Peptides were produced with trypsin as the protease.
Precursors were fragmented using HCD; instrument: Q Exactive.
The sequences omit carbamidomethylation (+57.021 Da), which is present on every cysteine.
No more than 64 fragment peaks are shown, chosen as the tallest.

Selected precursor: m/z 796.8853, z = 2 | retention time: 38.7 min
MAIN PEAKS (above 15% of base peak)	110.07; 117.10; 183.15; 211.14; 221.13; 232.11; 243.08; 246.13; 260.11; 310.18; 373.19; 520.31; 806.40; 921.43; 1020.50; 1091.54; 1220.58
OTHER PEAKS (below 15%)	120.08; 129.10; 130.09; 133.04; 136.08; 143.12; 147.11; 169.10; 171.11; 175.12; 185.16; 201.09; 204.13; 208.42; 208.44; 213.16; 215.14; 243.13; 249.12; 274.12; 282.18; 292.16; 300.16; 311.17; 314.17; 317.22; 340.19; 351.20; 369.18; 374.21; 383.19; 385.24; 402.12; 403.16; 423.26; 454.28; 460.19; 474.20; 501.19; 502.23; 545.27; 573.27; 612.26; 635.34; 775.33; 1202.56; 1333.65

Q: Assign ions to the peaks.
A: 147.11: y1 | 310.18: y2 | 423.26: y3 | 520.31: y4 | 635.34: y5 | 806.40: y7 | 921.43: y8 | 1020.50: y9 | 1091.54: y10 | 1220.58: y11 | 1333.65: y12 | 260.11: b2 | 373.19: b3 | 502.23: b4 | 573.27: b5 | 129.10: y1-H2O | 130.09: y1-NH3 | 292.16: y2-H2O | 1202.56: y11-H2O | 232.11: a2 | 545.27: a5 | 143.12: int AV-CO | 171.11: int AV | 183.15: int PL-CO | 201.09: int EA | 211.14: int PL | 215.14: int IE-CO | 243.13: int IE | 246.13: int CI-CO | 274.12: int CI | 300.16: int EAV | 314.17: int IEA | 374.21: int PLY | 402.12: int DGND | 403.16: int CIE | 474.20: int CIEA | 133.04: Imm-C(cam) | 136.08: Imm-Y

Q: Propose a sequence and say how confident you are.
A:
1) VCIEAVDGNDPLYK, 99%

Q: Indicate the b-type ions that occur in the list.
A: b2, b3, b4 and b5.

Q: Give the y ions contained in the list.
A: y1, y2, y3, y4, y5, y7, y8, y9, y10, y11 and y12.

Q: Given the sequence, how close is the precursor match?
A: theoretical_mz=796.8849; error=+0.5 ppm.

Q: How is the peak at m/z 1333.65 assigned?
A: m/z: 1333.65 | Ion: y12 | Description: the last 12 residues (IEAVDGNDPLYK), charge 1+